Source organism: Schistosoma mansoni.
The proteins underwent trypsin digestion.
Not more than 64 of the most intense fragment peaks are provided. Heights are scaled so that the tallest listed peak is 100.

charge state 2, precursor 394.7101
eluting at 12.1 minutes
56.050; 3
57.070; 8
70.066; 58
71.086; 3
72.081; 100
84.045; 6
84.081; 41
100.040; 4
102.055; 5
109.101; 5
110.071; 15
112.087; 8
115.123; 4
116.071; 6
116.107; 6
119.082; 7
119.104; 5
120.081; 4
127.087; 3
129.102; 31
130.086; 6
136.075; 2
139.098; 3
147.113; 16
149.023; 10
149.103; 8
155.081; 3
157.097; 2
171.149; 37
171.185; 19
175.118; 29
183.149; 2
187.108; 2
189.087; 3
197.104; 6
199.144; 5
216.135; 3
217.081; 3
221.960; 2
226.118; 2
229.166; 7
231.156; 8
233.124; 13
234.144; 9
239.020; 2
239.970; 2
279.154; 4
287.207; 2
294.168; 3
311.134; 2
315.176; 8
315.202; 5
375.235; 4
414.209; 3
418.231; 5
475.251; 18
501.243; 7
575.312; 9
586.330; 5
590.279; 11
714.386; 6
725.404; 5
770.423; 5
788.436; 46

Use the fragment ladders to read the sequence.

The precursor is at m/z 394.7101, its charge is 2+, and its neutral mass is 787.406 Da.

y-ion ladder, read starting at the C-terminus, from H2O plus a proton (19.018):
y1 147.113: +128.095 = K
y2 234.144: +87.031 = S
y4 418.231: +184.087 = a gap that could be P + S
y5 475.251: +57.020 = G
y6 590.279: +115.028 = D
Remainder from the last y ion to MH+: 198.13 = perhaps V + V

The steps fix <gap 198.13>DG<gap 184.087>SK, where a mass stands for residues that they leave open.

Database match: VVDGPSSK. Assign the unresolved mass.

198.13 = VV (calculated 198.137)
184.087 = PS (calculated 184.085)
Peptide mass: 787.408 Da (calculated).

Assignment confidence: 99%
Peak labels:
mz,ion
72.081,imm. V
70.066,imm. P
84.081,imm. K-NH3
171.149,a(2)
129.102,y(1)-H2O
475.251,y(5)
147.113,y(1)
590.279,y(6)
234.144,y(2)
130.086,y(1)-NH3
199.144,b(2)
418.231,y(4)
216.135,y(2)-H2O
Probable second peptide in the scan: GRAESIR/2 at m/z 394.72, with y(1) 175.118, y(3) 375.235, b(4) 414.209, b(5) 501.243, y(5) 575.312